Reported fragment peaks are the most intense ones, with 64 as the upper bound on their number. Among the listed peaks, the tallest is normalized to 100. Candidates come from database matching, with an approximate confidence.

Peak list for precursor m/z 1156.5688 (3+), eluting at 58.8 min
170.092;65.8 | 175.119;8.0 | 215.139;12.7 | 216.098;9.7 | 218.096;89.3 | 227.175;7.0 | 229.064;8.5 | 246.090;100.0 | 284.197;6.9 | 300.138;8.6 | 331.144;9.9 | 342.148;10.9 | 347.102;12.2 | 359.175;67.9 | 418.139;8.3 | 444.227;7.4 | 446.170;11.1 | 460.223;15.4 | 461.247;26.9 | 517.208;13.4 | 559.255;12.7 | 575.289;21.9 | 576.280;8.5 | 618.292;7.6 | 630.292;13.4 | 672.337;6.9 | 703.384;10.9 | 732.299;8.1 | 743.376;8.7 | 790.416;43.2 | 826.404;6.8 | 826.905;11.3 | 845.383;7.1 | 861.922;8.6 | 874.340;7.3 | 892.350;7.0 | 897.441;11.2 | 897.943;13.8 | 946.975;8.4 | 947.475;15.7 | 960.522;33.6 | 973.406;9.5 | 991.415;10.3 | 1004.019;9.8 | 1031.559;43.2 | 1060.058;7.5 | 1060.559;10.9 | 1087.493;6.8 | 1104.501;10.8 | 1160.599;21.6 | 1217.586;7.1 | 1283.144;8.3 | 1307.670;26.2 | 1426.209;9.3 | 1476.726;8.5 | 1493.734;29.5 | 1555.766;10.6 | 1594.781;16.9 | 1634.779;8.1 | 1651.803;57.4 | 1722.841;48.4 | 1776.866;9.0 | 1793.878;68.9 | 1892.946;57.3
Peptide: NMITGTSQADC(cam)AVLIVAAGTGEFEAGISKNGQTR [almost certain, 99%]
PTMs: carbamidomethylation on C11; Precursor error: +0.7 ppm; Bond coverage: 20 of 33; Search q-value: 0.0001
Peak labels: [(246.090, "b2+"), (218.096, "a2+"), (1793.878, "y18+"), (359.175, "b3+"), (1651.803, "y16+"), (1892.946, "y19+"), (1722.841, "y17+"), (1031.559, "y10+"), (790.416, "y7+"), (960.522, "y9+"), (1493.734, "y14+"), (461.247, "y4+"), (1307.670, "y12+"), (575.289, "y5+"), (1160.599, "y11+"), (1594.781, "y15+"), (947.475, "y19++ 13C"), (460.223, "b4+"), (897.943, "y18++ 13C"), (215.139, "internal-IT"), (347.102, "internal-ADC(cam)"), (826.905, "y16++ 13C"), (897.441, "y18++"), (446.170, "internal-DC(cam)AV"), (1060.559, "y21++ 13C"), (342.148, "b3-NH3+"), (703.384, "y6+"), (331.144, "internal-C(cam)AV"), (216.098, "internal-SQ"), (1776.866, "y18-NH3+"), (861.922, "y17++"), (229.064, "b2-NH3+"), (946.975, "y19++"), (418.139, "internal-ADC(cam)A"), (1634.779, "y16-NH3+"), (175.119, "y1+"), (618.292, "b6+"), (1060.058, "y21++"), (444.227, "internal-C(cam)AVL"), (227.175, "internal-LI"), (284.197, "internal-AVL"), (826.404, "y16++")]

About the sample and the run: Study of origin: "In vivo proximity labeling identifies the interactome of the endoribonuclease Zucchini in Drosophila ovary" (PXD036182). Species: Drosophila melanogaster. The proteins had been digested by trypsin. Acquisition: HCD on Orbitrap Eclipse.